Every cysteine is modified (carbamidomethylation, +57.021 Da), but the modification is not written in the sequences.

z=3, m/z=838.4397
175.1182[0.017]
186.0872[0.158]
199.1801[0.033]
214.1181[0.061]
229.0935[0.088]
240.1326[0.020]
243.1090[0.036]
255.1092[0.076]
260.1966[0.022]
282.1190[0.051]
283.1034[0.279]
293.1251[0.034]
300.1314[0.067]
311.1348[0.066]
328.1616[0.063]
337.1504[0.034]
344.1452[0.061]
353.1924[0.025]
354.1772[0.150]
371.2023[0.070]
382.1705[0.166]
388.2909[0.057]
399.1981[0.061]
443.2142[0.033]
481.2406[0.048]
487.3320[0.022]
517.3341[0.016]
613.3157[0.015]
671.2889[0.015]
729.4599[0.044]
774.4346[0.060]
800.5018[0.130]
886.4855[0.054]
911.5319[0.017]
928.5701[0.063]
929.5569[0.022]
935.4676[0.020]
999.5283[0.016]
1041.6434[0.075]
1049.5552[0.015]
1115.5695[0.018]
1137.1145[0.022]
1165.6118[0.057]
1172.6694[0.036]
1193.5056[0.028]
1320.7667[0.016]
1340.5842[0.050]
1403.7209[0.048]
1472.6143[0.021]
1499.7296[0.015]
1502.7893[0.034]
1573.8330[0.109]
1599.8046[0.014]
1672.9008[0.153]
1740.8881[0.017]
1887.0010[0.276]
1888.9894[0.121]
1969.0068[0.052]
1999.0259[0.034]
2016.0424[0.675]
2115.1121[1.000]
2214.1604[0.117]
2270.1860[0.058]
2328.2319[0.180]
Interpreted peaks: 260.1966 y2; 388.2909 y3; 517.3341 y4; 774.4346 y7; 1403.7209 y12; 1502.7893 y13; 1573.8330 y14; 1672.9008 y15; 886.4855 y16²⁺; 1887.0010 y17; 2016.0424 y18; 2115.1121 y19; 2214.1604 y20; 2328.2319 y22; 186.0872 b2; 243.1090 b3; 300.1314 b4; 399.1981 b5; 1999.0259 y18-NH3; 999.5283 y18-H2O²⁺; 1049.5552 y19-NH3²⁺; 282.1190 b4-H2O; 283.1034 b4-NH3; 382.1705 b5-NH3; 481.2406 b6-NH3; 371.2023 a5; 214.1181 int. VN; 229.0935 int. NGG; 328.1616 int. NGGV; 344.1452 int. VED; 443.2142 int. VVED
Peptide matches:
* ANGGVVEDVVAVVNRMEGAEEKLK (confidence 98%)
PTMs: none; Formula: C106H181N31O37S; Theoretical neutral mass: 2512.2955 Da; Mass error: +0.7 ppm; Bond coverage: 15 of 23; Protein: Orotate phosphoribosyltransferase (pyrE, A0A060HR74); Position in protein: 141-164; Species: Nitrososphaera viennensis; Measured neutral mass: 2512.297 Da; Order not shown by the fragments: A1-N2, V13-E17, G18-E20, L23-K24

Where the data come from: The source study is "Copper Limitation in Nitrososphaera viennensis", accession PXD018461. Taxonomy: Nitrososphaera viennensis EN76. The sample: strain: EN76; material: cells; treatment: copper limitation (TETA chelator); time: 13 days; extract: TRIzol protein extract. The proteins underwent trypsin digestion. Data acquired on Q Exactive Plus. Note that fragments of known charge are reported as if singly charged.